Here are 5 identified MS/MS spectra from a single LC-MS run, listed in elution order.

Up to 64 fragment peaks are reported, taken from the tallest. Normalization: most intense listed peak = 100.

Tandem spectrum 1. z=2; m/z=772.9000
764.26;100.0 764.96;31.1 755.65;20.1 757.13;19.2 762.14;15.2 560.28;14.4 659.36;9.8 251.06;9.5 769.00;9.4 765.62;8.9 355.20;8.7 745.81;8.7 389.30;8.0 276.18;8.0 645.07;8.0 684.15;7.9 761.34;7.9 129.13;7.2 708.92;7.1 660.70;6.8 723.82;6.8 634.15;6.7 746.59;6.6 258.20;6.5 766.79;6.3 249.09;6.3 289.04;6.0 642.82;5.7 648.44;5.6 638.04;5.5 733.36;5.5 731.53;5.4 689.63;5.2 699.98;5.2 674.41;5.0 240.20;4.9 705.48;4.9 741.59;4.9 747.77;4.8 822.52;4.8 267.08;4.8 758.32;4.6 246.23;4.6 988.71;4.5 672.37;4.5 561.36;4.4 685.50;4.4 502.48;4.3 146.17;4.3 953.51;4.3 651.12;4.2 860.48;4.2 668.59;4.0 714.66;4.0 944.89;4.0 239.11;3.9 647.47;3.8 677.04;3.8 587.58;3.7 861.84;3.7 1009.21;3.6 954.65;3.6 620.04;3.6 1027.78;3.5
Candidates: {"QQDANKETQLLEK": 0.99}
Taxon: Homo sapiens; Neutral mass: 1543.785 Da
Annotation:
764.26;100.0(precursor-H2O++) 764.96;31.1(none) 755.65;20.1(none) 757.13;19.2(none) 762.14;15.2(none) 560.28;14.4(none) 659.36;9.8(none) 251.06;9.5(none) 769.00;9.4(none) 765.62;8.9(none) 355.20;8.7(b_3-NH3) 745.81;8.7(none) 389.30;8.0(y_3) 276.18;8.0(y_2) 645.07;8.0(none) 684.15;7.9(none) 761.34;7.9(none) 129.13;7.2(y_1-H2O) 708.92;7.1(none) 660.70;6.8(none) 723.82;6.8(none) 634.15;6.7(none) 746.59;6.6(none) 258.20;6.5(y_2-H2O) 766.79;6.3(none) 249.09;6.3(none) 289.04;6.0(none) 642.82;5.7(none) 648.44;5.6(none) 638.04;5.5(none) 733.36;5.5(none) 731.53;5.4(y_6) 689.63;5.2(none) 699.98;5.2(none) 674.41;5.0(none) 240.20;4.9(b_2-NH3) 705.48;4.9(none) 741.59;4.9(none) 747.77;4.8(none) 822.52;4.8(none) 267.08;4.8(none) 758.32;4.6(none) 246.23;4.6(none) 988.71;4.5(y_8) 672.37;4.5(none) 561.36;4.4(none) 685.50;4.4(b_6) 502.48;4.3(y_4) 146.17;4.3(none) 953.51;4.3(none) 651.12;4.2(none) 860.48;4.2(y_7) 668.59;4.0(none) 714.66;4.0(none) 944.89;4.0(none) 239.11;3.9(b_2-H2O) 647.47;3.8(none) 677.04;3.8(none) 587.58;3.7(none) 861.84;3.7(none) 1009.21;3.6(none) 954.65;3.6(none) 620.04;3.6(none) 1027.78;3.5(none)

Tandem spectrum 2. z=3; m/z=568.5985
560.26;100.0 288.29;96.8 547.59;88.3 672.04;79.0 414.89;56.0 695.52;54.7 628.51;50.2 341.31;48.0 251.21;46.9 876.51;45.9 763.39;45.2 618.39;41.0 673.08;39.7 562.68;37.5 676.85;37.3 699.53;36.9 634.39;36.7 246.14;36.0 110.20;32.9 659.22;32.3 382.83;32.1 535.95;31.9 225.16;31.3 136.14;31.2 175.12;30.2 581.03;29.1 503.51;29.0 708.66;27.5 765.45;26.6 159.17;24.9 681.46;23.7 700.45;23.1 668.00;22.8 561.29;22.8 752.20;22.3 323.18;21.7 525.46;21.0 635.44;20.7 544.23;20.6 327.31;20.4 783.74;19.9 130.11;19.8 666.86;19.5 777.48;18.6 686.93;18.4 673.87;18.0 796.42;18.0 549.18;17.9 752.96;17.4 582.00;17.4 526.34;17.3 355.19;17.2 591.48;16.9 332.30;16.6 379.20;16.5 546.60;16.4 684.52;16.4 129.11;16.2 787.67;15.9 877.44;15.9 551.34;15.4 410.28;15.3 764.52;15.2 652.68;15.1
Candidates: {"HSFATHM[+15.9949]LESSGDLR": 0.99}
Neutral mass: 1702.774 Da
Annotation:
560.26;100.0(none) 288.29;96.8(y_2) 547.59;88.3(none) 672.04;79.0(none) 414.89;56.0(b_7++) 695.52;54.7(none) 628.51;50.2(none) 341.31;48.0(b_6++) 251.21;46.9(none) 876.51;45.9(y_8) 763.39;45.2(y_7) 618.39;41.0(none) 673.08;39.7(none) 562.68;37.5(precursor-H2O+++) 676.85;37.3(none) 699.53;36.9(none) 634.39;36.7(y_6) 246.14;36.0(none) 110.20;32.9(imm H) 659.22;32.3(none) 382.83;32.1(none) 535.95;31.9(b_9++) 225.16;31.3(b_2) 136.14;31.2(none) 175.12;30.2(y_1) 581.03;29.1(y_10++) 503.51;29.0(none) 708.66;27.5(none) 765.45;26.6(b_14++) 159.17;24.9(none) 681.46;23.7(b_6) 700.45;23.1(none) 668.00;22.8(none) 561.29;22.8(none) 752.20;22.3(none) 323.18;21.7(none) 525.46;21.0(none) 635.44;20.7(none) 544.23;20.6(b_5) 327.31;20.4(none) 783.74;19.9(none) 130.11;19.8(none) 666.86;19.5(y_12++) 777.48;18.6(none) 686.93;18.4(none) 673.87;18.0(none) 796.42;18.0(none) 549.18;17.9(none) 752.96;17.4(none) 582.00;17.4(none) 526.34;17.3(none) 355.19;17.2(none) 591.48;16.9(none) 332.30;16.6(none) 379.20;16.5(none) 546.60;16.4(none) 684.52;16.4(none) 129.11;16.2(none) 787.67;15.9(none) 877.44;15.9(y_8 isotope) 551.34;15.4(none) 410.28;15.3(none) 764.52;15.2(y_7 isotope) 652.68;15.1(none)

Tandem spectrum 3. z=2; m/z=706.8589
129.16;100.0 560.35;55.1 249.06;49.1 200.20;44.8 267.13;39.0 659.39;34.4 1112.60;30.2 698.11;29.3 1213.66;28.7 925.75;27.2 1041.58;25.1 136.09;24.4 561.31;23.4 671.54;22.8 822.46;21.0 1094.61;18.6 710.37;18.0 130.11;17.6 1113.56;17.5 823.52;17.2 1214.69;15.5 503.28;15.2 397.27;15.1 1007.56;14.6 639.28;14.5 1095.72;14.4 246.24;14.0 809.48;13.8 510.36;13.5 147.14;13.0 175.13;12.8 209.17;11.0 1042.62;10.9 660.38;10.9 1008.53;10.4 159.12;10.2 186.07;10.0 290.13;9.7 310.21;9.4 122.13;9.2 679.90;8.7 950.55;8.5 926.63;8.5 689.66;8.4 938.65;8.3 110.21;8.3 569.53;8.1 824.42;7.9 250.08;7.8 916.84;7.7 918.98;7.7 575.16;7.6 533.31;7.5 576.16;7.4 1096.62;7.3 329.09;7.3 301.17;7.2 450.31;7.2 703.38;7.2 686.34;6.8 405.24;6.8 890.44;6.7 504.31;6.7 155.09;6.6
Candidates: {"AKTACEVAEISYK": 0.90}
Neutral mass: 1411.703 Da
Annotation:
129.16;100.0(y_1-H2O) 560.35;55.1(none) 249.06;49.1(none) 200.20;44.8(b_2) 267.13;39.0(none) 659.39;34.4(none) 1112.60;30.2(y_10) 698.11;29.3(precursor-H2O++) 1213.66;28.7(y_11) 925.75;27.2(none) 1041.58;25.1(y_9) 136.09;24.4(imm Y) 561.31;23.4(none) 671.54;22.8(y_12++) 822.46;21.0(none) 1094.61;18.6(y_10-H2O) 710.37;18.0(y_6) 130.11;17.6(none) 1113.56;17.5(y_10 isotope) 823.52;17.2(none) 1214.69;15.5(y_11 isotope) 503.28;15.2(none) 397.27;15.1(y_3) 1007.56;14.6(none) 639.28;14.5(y_5) 1095.72;14.4(y_10-H2O isotope) 246.24;14.0(none) 809.48;13.8(y_7) 510.36;13.5(y_4) 147.14;13.0(y_1) 175.13;12.8(none) 209.17;11.0(none) 1042.62;10.9(y_9 isotope) 660.38;10.9(none) 1008.53;10.4(none) 159.12;10.2(none) 186.07;10.0(none) 290.13;9.7(none) 310.21;9.4(y_2) 122.13;9.2(none) 679.90;8.7(none) 950.55;8.5(none) 926.63;8.5(none) 689.66;8.4(none) 938.65;8.3(y_8) 110.21;8.3(none) 569.53;8.1(none) 824.42;7.9(none) 250.08;7.8(none) 916.84;7.7(none) 918.98;7.7(none) 575.16;7.6(none) 533.31;7.5(none) 576.16;7.4(none) 1096.62;7.3(none) 329.09;7.3(none) 301.17;7.2(b_3) 450.31;7.2(none) 703.38;7.2(b_7) 686.34;6.8(b_7-NH3) 405.24;6.8(y_7++) 890.44;6.7(none) 504.31;6.7(none) 155.09;6.6(none)

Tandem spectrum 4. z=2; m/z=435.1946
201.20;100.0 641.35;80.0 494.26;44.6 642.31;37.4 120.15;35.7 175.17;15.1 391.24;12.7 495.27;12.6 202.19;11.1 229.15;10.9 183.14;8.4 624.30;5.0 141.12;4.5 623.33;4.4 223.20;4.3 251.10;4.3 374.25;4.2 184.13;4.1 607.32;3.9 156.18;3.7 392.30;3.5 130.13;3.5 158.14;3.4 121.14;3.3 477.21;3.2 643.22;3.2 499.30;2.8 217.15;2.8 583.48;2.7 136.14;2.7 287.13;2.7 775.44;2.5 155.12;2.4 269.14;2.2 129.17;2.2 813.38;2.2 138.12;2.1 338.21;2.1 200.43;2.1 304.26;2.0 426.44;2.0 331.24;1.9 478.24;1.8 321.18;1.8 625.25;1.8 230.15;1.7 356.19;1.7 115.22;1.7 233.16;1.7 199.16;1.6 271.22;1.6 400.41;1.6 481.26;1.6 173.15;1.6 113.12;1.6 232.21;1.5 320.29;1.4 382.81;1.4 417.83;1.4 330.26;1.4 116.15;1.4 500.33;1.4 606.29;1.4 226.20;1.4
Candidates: {"DLFCSER": 0.90}
Neutral mass: 868.375 Da
Annotation:
201.20;100.0(a_2) 641.35;80.0(y_5) 494.26;44.6(y_4) 642.31;37.4(y_5 isotope) 120.15;35.7(imm F) 175.17;15.1(y_1) 391.24;12.7(y_3) 495.27;12.6(y_4 isotope) 202.19;11.1(none) 229.15;10.9(b_2) 183.14;8.4(none) 624.30;5.0(y_5-NH3) 141.12;4.5(none) 623.33;4.4(y_5-H2O) 223.20;4.3(none) 251.10;4.3(none) 374.25;4.2(y_3-NH3) 184.13;4.1(none) 607.32;3.9(none) 156.18;3.7(none) 392.30;3.5(y_3 isotope) 130.13;3.5(none) 158.14;3.4(y_1-NH3) 121.14;3.3(none) 477.21;3.2(y_4-NH3) 643.22;3.2(none) 499.30;2.8(none) 217.15;2.8(none) 583.48;2.7(none) 136.14;2.7(none) 287.13;2.7(y_2-NH3) 775.44;2.5(none) 155.12;2.4(none) 269.14;2.2(none) 129.17;2.2(none) 813.38;2.2(none) 138.12;2.1(none) 338.21;2.1(none) 200.43;2.1(none) 304.26;2.0(y_2) 426.44;2.0(none) 331.24;1.9(none) 478.24;1.8(none) 321.18;1.8(none) 625.25;1.8(y_5-NH3 isotope) 230.15;1.7(none) 356.19;1.7(none) 115.22;1.7(none) 233.16;1.7(none) 199.16;1.6(none) 271.22;1.6(none) 400.41;1.6(none) 481.26;1.6(none) 173.15;1.6(none) 113.12;1.6(none) 232.21;1.5(none) 320.29;1.4(none) 382.81;1.4(none) 417.83;1.4(none) 330.26;1.4(none) 116.15;1.4(none) 500.33;1.4(none) 606.29;1.4(none) 226.20;1.4(none)

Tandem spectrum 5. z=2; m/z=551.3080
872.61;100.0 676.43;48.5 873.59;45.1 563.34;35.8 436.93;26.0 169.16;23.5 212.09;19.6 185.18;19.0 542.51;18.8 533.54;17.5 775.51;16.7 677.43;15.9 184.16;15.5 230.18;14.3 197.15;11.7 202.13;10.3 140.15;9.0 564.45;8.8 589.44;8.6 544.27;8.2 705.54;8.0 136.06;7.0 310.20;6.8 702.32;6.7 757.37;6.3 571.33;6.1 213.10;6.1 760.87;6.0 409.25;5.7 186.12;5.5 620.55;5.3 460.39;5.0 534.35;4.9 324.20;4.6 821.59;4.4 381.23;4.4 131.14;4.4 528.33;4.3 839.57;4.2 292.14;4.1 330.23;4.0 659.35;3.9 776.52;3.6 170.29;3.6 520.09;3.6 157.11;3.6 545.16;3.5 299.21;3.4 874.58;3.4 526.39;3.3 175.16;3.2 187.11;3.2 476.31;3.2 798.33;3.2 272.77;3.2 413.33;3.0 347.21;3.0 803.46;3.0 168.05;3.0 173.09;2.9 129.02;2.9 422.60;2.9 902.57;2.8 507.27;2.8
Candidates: {"QTPVICLTAR": 0.90}
Neutral mass: 1100.601 Da
Annotation:
872.61;100.0(y_8) 676.43;48.5(y_6) 873.59;45.1(y_8 isotope) 563.34;35.8(y_5) 436.93;26.0(y_8++) 169.16;23.5(none) 212.09;19.6(b_2-H2O) 185.18;19.0(none) 542.51;18.8(precursor-H2O++) 533.54;17.5(none) 775.51;16.7(y_7) 677.43;15.9(y_6 isotope) 184.16;15.5(none) 230.18;14.3(b_2) 197.15;11.7(none) 202.13;10.3(a_2) 140.15;9.0(none) 564.45;8.8(y_5 isotope) 589.44;8.6(none) 544.27;8.2(none) 705.54;8.0(none) 136.06;7.0(none) 310.20;6.8(b_3-NH3) 702.32;6.7(none) 757.37;6.3(none) 571.33;6.1(none) 213.10;6.1(none) 760.87;6.0(none) 409.25;5.7(b_4-NH3) 186.12;5.5(none) 620.55;5.3(none) 460.39;5.0(y_4) 534.35;4.9(none) 324.20;4.6(none) 821.59;4.4(none) 381.23;4.4(none) 131.14;4.4(none) 528.33;4.3(none) 839.57;4.2(b_8-NH3) 292.14;4.1(none) 330.23;4.0(none) 659.35;3.9(none) 776.52;3.6(y_7 isotope) 170.29;3.6(none) 520.09;3.6(none) 157.11;3.6(y_1-H2O) 545.16;3.5(none) 299.21;3.4(a_3) 874.58;3.4(none) 526.39;3.3(none) 175.16;3.2(y_1) 187.11;3.2(none) 476.31;3.2(none) 798.33;3.2(none) 272.77;3.2(none) 413.33;3.0(none) 347.21;3.0(y_3) 803.46;3.0(none) 168.05;3.0(none) 173.09;2.9(none) 129.02;2.9(none) 422.60;2.9(none) 902.57;2.8(none) 507.27;2.8(none)

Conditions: The proteins had been digested by trypsin. Instrument: Orbitrap Fusion (fragmentation by HCD). Fragment masses are of low resolution, good to about 0.5 m/z.